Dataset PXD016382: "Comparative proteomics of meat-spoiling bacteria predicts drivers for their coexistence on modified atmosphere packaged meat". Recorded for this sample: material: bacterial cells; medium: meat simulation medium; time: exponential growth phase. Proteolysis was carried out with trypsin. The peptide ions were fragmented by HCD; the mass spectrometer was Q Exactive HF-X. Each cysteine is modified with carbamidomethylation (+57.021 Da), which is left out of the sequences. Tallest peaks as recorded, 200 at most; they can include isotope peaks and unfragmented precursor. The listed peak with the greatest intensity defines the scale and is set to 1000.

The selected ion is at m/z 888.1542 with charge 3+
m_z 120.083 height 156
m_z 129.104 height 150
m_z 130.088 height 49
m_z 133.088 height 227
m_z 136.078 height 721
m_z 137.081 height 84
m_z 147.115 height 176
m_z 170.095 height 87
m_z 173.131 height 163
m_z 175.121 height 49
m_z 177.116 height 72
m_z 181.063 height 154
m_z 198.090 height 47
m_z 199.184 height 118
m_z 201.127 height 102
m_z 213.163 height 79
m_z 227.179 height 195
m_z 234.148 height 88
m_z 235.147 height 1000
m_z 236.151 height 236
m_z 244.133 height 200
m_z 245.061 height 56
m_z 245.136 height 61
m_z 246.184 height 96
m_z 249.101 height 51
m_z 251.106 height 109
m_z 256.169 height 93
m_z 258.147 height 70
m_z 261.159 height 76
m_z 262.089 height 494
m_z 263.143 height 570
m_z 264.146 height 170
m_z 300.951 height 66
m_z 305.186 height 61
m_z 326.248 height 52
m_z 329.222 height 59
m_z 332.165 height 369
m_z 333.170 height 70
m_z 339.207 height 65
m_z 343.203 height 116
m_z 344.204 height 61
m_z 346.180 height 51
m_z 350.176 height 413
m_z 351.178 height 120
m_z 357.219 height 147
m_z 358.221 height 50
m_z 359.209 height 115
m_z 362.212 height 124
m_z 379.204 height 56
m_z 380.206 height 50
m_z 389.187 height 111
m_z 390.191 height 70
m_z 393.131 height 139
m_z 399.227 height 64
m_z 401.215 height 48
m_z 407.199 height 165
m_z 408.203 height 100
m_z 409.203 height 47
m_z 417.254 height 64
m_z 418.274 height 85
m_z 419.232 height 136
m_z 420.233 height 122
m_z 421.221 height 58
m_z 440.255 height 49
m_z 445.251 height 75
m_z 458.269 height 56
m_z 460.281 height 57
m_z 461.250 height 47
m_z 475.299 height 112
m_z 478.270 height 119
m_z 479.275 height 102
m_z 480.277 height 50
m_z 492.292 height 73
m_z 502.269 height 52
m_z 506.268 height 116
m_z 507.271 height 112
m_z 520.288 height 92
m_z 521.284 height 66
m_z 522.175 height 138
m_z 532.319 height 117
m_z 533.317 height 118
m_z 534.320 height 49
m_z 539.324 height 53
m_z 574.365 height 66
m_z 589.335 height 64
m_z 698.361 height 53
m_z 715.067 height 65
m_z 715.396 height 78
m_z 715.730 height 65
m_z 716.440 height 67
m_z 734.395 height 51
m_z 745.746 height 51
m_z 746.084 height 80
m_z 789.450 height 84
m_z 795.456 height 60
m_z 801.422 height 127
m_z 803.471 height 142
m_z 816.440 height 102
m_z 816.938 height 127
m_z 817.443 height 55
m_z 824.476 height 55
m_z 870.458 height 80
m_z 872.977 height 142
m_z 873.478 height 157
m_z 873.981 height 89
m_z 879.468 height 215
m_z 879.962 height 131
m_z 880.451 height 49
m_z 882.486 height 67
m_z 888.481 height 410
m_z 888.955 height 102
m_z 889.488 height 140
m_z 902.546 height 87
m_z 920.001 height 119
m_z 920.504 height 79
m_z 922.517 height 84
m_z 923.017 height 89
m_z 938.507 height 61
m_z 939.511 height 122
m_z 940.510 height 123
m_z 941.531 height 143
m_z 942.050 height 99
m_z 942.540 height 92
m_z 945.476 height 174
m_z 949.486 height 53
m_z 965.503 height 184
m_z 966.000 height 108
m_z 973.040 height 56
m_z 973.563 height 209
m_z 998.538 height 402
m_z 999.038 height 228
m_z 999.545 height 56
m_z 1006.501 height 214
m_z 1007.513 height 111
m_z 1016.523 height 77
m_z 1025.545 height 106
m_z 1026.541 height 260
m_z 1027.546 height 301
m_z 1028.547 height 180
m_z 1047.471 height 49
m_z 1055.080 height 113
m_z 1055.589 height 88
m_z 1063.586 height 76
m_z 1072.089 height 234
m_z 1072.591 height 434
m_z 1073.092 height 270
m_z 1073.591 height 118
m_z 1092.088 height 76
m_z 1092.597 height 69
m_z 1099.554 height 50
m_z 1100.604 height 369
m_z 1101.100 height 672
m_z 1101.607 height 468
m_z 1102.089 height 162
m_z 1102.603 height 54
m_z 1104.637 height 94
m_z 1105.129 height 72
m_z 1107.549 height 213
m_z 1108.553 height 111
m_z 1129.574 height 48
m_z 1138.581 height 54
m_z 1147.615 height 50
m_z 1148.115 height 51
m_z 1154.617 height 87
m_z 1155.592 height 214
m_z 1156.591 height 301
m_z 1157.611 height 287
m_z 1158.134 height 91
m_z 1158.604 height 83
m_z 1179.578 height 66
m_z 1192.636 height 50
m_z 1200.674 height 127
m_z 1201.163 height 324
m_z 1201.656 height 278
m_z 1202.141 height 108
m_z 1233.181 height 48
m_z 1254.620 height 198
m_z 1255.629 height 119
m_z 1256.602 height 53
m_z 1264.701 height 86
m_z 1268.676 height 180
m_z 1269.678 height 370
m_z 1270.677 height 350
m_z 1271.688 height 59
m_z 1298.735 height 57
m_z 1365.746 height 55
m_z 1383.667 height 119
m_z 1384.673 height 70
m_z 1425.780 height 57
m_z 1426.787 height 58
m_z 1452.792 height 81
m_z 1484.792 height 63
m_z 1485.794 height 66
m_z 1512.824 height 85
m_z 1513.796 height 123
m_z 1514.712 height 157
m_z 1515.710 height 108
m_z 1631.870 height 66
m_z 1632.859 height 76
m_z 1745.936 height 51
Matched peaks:
m/z 120.08: F immonium
m/z 129.10: y1-H2O
m/z 130.09: y1-NH3
m/z 136.08: Y immonium
m/z 137.08: Y immonium isotope
m/z 147.12: y1
m/z 235.15: a2
m/z 236.15: a2 isotope
m/z 244.13: y2-NH3
m/z 245.14: y2-NH3 isotope
m/z 258.15: int SLG
m/z 261.16: y2
m/z 263.14: b2
m/z 264.15: b2 isotope
m/z 332.17: b3-H2O
m/z 333.17: b3-H2O isotope
m/z 343.20: int KDV
m/z 344.20: int KDV isotope
m/z 350.18: b3
m/z 351.18: b3 isotope
m/z 362.21: y3
m/z 399.23: int PTTV
m/z 445.25: b4-H2O
m/z 458.27: y4-NH3
m/z 475.30: y4
m/z 492.29: a5
m/z 502.27: b5-H2O
m/z 520.29: b5
m/z 574.37: y5
m/z 801.42: b8-H2O
m/z 816.44: y15 2+
m/z 816.94: y15 2+ isotope
m/z 817.44: y15 2+ 2nd isotope
m/z 872.98: y16 2+
m/z 873.48: y16 2+ isotope
m/z 873.98: y16 2+ 2nd isotope
m/z 882.49: precursor-NH3 3+
m/z 922.52: y17 2+
m/z 923.02: y17 2+ isotope
m/z 973.04: y18 2+
m/z 1072.09: y20 2+
m/z 1072.59: y20 2+ isotope
m/z 1073.09: y20 2+ 2nd isotope
m/z 1073.59: y20 2+ 3rd isotope
m/z 1092.09: y21-NH3 2+
m/z 1092.60: y21-NH3 2+ isotope
m/z 1100.60: y21 2+
m/z 1101.10: y21 2+ isotope
m/z 1101.61: y21 2+ 2nd isotope
m/z 1192.64: b23-H2O 2+
m/z 1484.79: y14
m/z 1485.79: y14 isotope
m/z 1631.87: y15
Ranking:
#1 VYSLGPTTVIFSGADTHKDVVLTNK (highly likely)
Modified residues: none
Molecular formula: C120H192N30O38
Calculated mass: 2661.4014 Da
Backbone bonds with an ion: 14 of 24
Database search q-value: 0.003
Protein: DUF1827 domain-containing protein (CKN69_08050, A0A2R7ZZC8)
Residues: 28-52
Organism: Carnobacterium divergens
Neutral mass: 2661.441 Da
Residues the ladder does not order: V1-Y2, P6-T7, S12-V20
Looks chimeric with: VYSGVLESGSYVLNASK/2 at m/z 886.97, with y2 234.15, y3 305.19, b4 407.20, y4 419.23, b5 506.27, y5 532.32, y9 938.51, y10 1025.55